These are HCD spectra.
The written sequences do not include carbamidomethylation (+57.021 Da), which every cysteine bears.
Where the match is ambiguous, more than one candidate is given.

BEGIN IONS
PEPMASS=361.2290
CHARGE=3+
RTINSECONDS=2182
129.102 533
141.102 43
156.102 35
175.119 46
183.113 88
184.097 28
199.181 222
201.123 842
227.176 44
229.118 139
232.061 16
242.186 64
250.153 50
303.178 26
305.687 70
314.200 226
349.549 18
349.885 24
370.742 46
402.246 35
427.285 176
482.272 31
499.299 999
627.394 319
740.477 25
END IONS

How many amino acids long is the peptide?
9 residues in total.

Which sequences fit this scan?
{"DLLIKPVQR": "very high, 99%"}

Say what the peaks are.
175.119 = y1, 303.178 = y2, 402.246 = y3, 499.299 = y4, 250.153 = y4 2+, 627.394 = y5, 314.200 = y5 2+, 740.477 = y6, 370.742 = y6 2+, 427.285 = y7 2+, 229.118 = b2, 482.272 = y4-NH3, 305.687 = y5-NH3 2+, 201.123 = a2, 199.181 = int LL-CO, 227.176 = int LL, 242.186 = int IK

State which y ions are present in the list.
y1, y2, y3, y4, y5, y6 and y7.

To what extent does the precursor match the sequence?
Theoretical m/z 361.2291; mass error -0.3 ppm.